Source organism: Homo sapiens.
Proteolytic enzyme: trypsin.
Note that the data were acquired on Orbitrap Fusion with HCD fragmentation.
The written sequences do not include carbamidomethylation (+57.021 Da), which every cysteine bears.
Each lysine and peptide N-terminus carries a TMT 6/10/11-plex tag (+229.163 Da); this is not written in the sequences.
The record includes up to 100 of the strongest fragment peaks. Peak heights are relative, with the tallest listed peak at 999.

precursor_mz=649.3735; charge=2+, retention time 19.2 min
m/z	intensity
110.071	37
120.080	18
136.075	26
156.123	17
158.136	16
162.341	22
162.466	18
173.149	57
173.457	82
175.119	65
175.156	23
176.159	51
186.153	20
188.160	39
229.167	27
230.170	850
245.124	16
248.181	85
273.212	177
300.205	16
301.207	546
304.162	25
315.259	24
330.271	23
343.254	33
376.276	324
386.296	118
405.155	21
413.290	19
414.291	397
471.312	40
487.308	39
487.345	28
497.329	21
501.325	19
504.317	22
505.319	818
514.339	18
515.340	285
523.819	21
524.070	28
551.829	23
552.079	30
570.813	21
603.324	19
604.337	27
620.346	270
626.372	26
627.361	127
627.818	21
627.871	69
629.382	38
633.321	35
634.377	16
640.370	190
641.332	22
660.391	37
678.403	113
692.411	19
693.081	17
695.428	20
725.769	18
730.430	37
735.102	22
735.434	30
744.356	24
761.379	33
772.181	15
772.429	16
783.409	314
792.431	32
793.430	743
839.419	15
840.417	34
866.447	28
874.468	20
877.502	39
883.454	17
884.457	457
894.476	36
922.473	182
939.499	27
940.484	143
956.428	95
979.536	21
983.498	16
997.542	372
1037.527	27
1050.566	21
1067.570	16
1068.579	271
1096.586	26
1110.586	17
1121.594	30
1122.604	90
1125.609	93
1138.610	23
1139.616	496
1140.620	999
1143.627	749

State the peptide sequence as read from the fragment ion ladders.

With a charge of 2+, the precursor at m/z 649.3735 amounts to 1296.732 Da as a neutral molecule.

y ladder from the C-terminus, baseline water + proton = 19.018:
y1 376.276: +357.258 = K(+229.16)
y2 505.319: +129.043 = E
y3 620.346: +115.027 = D
y4 783.409: +163.063 = Y
y5 884.457: +101.048 = T
y6 997.542: +113.085 = L/I
Whole peptide (MH+) minus the last y ion: 300.20 = A with the terminal +229.16

Series: b; read from: N-terminus; start: a proton (1.007):
b1 301.207: +300.200 = A with the terminal +229.16
b2 414.291: +113.084 = L/I
b3 515.340: +101.049 = T
b4 678.403: +163.063 = Y
b5 793.430: +115.027 = D
b6 922.473: +129.043 = E
MH+ less water exceeds the last b ion by 357.26, corresponding to K(+229.16)

The matching peptide is ALTYDEK; 1296.733 Da is its calculated mass. The mass differences alone cannot distinguish L from I.

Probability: 0.99
Annotation: 136.075 imm(Y) | 230.170 cleaved tag | 273.212 a1 | 301.207 b1 | 376.276 y1 | 386.296 a2 | 414.291 b2 | 487.308 y2-H2O | 487.345 a3 | 497.329 b3-H2O | 505.319 y2 | 515.340 b3 | 603.324 y3-NH3 | 620.346 y3 | 640.370 precursor-H2O++ | 660.391 b4-H2O | 678.403 b4 | 783.409 y4 | 793.430 b5 | 866.447 y5-H2O | 884.457 y5 | 894.476 a6 | 922.473 b6 | 979.536 y6-H2O | 997.542 y6
Probably mixed in: LGTQTFCSR (2+), giving 175.119 y1 | 501.325 b3 | 629.382 b4 | 730.430 b5 | 877.502 b6 | 956.428 y8 | 1037.527 b7